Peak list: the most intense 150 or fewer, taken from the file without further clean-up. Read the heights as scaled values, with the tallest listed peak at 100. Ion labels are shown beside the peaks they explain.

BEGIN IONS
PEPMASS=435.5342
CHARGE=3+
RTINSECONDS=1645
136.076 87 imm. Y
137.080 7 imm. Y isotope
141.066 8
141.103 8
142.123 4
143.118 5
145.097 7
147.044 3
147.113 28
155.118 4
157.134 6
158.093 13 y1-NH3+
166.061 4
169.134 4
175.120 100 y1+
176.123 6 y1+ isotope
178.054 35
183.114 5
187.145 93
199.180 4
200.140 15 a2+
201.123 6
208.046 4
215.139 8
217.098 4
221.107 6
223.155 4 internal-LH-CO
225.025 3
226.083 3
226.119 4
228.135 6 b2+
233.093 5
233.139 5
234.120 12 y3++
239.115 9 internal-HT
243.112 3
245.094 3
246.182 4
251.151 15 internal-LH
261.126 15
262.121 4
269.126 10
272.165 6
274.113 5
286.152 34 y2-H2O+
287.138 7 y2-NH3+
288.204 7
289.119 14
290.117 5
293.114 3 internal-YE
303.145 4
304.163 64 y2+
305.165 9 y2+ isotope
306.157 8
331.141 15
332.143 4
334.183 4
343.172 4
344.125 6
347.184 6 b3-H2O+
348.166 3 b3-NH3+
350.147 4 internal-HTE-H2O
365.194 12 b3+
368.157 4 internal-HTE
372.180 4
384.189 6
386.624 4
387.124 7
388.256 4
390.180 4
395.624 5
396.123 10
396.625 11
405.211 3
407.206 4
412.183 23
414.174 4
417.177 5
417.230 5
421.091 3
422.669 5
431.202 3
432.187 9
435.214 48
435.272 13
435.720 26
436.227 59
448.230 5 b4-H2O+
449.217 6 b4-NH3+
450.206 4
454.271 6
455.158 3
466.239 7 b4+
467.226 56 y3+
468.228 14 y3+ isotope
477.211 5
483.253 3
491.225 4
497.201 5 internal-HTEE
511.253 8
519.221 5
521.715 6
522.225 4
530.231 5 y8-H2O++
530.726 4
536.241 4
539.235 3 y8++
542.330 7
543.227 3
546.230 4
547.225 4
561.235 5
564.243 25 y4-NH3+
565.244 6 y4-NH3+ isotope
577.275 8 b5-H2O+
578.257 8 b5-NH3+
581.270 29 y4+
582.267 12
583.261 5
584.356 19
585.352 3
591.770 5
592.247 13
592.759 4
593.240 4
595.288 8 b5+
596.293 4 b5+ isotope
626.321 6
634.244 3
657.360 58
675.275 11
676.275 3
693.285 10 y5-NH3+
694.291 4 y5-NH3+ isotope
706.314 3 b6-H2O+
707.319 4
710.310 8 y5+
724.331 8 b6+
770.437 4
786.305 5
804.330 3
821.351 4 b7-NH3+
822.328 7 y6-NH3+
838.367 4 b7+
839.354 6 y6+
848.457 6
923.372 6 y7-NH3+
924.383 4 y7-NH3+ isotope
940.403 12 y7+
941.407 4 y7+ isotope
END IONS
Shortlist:
* NLHTEENYER - 0.99
Monoisotopic mass: 1303.5793 Da; Bonds covered: 8 of 9; Measured neutral mass: 1303.581 Da; Termini: one end was not made by the enzyme

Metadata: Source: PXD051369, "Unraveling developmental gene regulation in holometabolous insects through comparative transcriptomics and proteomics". The sample under study is from Bombyx mori. Conditions of this sample: material: whole animal; time: pupa, day 3 post-pupation; stage: pupa. Proteolysis was carried out with trypsin. Note that the data were acquired on Orbitrap Exploris 480 with HCD fragmentation.